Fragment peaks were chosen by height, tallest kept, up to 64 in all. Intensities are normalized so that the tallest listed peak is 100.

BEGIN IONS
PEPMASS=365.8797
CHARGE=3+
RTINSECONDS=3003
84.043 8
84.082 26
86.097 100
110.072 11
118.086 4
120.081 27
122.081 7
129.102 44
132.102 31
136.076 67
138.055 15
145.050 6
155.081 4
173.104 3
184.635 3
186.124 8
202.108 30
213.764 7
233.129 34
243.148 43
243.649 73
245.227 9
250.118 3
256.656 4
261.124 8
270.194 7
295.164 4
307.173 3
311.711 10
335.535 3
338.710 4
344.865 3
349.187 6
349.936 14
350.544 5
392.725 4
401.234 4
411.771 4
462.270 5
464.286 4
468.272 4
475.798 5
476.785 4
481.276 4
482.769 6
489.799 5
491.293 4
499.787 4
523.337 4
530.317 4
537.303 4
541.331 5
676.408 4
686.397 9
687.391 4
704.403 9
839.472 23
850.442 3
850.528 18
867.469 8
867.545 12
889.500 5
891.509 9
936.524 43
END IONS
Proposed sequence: PYGKIKNYI
Probability correct: 0.98
Formula: C53H82N12O13; Calculated mass: 1094.6124 Da; Matched intensity: 35%; Bonds covered: 5 of 8; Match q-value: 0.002; Protein: Matrin-3 (MATR3, P43243); Taxon: Homo sapiens; Observed mass: 1094.617 Da
Peak annotations: imm K-NH3 84.082 | imm L/I 86.097 | y1 132.102 | imm Y 136.076 | a2 233.129 | b2 261.124 | y2 295.164 | int YGK 349.187 | b7-NH3²⁺ 392.725 | b7²⁺ 401.234 | int YGKI 462.270 | b8²⁺ 482.769 | y8²⁺ 499.787 | y4 537.303

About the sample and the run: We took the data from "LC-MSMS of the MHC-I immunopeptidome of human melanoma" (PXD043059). The specimen is from Homo sapiens. Note that the peptides were measured with no protease digestion. Data were collected on orbitrap.